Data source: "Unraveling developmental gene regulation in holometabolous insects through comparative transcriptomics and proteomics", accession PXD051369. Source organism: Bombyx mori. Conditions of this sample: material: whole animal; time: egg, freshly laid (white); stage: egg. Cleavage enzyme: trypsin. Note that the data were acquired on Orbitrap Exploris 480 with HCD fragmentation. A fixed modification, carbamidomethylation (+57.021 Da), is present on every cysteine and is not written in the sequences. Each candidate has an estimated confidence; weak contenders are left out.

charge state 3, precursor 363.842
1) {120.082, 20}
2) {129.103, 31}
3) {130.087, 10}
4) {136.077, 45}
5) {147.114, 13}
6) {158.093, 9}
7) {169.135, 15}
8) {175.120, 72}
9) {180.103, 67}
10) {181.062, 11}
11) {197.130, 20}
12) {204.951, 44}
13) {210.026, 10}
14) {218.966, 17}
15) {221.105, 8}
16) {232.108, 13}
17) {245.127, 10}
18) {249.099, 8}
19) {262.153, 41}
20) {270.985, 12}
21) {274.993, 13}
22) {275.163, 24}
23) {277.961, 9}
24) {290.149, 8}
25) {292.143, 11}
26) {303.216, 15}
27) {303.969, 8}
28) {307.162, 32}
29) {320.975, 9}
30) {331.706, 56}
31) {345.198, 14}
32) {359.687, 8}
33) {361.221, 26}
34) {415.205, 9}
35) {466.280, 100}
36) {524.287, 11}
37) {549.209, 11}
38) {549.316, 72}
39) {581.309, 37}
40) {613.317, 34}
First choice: QDQHGYVSR (confidence 99%)
Modified residues: none
Intensity explained: 28%
Cleavages seen: 6 of 8
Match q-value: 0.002
Protein match: SHSP domain-containing protein (101736652, A0A8R1WFA8)
Position in protein: 135-143
Taxon: Bombyx mori
Order not shown by the fragments: Q1-Q3
Peaks accounted for: 175.120 is y1+, 136.077 is Imm-Y, 262.153 is y2+, 581.309 is y5+, 361.221 is y3+, 549.209 is b5-NH3+, 524.287 is y4+, 245.127 is y2-NH3+, 415.205 is y7-NH3++, 158.093 is y1-NH3+, 359.687 is y6++